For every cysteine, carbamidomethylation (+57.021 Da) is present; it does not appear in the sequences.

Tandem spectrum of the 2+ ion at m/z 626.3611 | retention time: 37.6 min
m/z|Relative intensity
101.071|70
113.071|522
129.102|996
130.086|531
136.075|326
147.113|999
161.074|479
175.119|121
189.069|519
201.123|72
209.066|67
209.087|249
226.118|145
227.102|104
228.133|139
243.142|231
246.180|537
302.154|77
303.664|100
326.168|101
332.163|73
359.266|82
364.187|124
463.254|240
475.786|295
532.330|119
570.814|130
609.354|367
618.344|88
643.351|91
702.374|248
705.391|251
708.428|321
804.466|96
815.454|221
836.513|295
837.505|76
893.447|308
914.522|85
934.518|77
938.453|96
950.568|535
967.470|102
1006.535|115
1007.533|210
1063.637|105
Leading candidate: GMINKVSYLVK
Reliability: 99%
Formula: C57H98N14O15S
Calculated mass: 1250.7057 Da
Bond coverage: 8 of 10
Precursor neutral mass: 1250.708 Da
Ions assigned:
y1 147.113
y1-H2O 129.102
y2 246.180
y8 950.568
y1-NH3 130.086
b2 189.069
a2 161.074
y5 609.354
imm(Y) 136.075
y6 708.428
b8 893.447
y8++ 475.786
y7 836.513
internal VSYL 463.254
internal IN 228.133
internal SYL 364.187
y9++ 532.330
b9 1006.535
y9 1063.637
b6 643.351
y3 359.266
b3 302.154

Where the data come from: The sample under study is from Burkholderia sp. H5.7(2011). The sample: strain: SRS-46; genome: SAMN08567954; material: cells; treatment: untreated (no uranium); dose: 0 µM uranium; time: 1 day; medium: 4 M medium with 0.04% yeast extract. Proteins were proteolysed with trypsin. Note that the instrument was Q Exactive.